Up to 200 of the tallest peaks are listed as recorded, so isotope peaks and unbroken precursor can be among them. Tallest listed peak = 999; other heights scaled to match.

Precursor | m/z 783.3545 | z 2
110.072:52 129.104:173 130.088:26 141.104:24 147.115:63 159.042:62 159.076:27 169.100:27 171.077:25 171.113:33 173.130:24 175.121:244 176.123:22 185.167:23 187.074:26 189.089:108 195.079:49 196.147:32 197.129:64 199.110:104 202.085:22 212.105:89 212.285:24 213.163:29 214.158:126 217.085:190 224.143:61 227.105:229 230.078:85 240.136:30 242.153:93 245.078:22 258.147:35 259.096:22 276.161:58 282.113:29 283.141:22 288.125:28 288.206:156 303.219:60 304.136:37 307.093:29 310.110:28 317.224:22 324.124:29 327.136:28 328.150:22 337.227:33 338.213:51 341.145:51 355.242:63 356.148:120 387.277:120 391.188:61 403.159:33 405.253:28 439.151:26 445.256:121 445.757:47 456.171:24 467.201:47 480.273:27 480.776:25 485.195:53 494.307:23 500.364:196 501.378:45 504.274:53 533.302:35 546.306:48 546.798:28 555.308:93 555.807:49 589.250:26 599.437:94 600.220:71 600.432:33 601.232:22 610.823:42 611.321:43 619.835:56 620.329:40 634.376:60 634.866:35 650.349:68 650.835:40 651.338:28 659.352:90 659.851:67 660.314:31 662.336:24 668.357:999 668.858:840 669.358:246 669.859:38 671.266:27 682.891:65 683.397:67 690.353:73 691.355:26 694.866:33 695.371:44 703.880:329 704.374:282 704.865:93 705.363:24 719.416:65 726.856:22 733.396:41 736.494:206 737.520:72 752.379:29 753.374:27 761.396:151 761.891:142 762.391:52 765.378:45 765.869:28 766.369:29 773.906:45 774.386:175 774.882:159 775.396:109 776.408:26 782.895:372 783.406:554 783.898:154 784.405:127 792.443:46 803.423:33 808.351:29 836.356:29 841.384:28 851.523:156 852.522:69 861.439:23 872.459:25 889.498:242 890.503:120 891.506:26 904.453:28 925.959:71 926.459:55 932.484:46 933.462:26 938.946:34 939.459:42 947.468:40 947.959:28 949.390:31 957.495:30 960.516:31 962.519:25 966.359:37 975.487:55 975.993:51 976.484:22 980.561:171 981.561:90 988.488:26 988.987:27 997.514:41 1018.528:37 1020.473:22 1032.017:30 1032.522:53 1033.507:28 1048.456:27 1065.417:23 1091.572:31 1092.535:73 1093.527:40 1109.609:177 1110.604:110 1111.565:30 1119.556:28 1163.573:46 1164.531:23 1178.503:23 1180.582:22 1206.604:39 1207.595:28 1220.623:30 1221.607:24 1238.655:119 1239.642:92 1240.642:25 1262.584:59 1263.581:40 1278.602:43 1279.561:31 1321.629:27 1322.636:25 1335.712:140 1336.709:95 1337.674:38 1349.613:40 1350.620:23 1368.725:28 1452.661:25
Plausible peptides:
1) SEADAC[Carbamidomethyl]ELWIDEK	90%
Modified residues: carbamidomethylation on C6 | Elemental formula: C66H100N16O26S | Calculated mass: 1564.6715 Da | Precursor mass error: +14.6 ppm | Share of listed intensity explained: 8% | Cleavages seen: 10 of 12 | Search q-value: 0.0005 | Protein match: Spectrin beta chain, non-erythrocytic 1 (SPTBN1, Q01082) | Residues: 856-868 | Neutral mass: 1564.694 Da
Peak identities: 147.115 = y1 +K, 276.161 = y2 +E, 391.188 = y3 +D, 504.274 = y4 +I, 690.353 = y5 +W, 932.484 = y7 +EL, 1092.535 = y8 +C[Carbamidomethyl], 1163.573 = y9 +A, 1278.602 = y10 +D, 1349.613 = y11 +A, 217.085 = b2 +SE, 288.125 = b3 +A, 129.104 = y1-H2O, 130.088 = y1-NH3, 258.147 = y2-H2O, 456.171 = b5-H2O, 189.089 = a2, 691.355 = y5 M+1, 1350.620 = y11 M+1

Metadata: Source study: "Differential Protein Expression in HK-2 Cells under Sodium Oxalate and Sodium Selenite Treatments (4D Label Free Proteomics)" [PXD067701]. Taxonomy: Homo sapiens. The sample: strain: HK-2; material: cells. Digested with trypsin. Spectra from Q Exactive, fragmentation method HCD.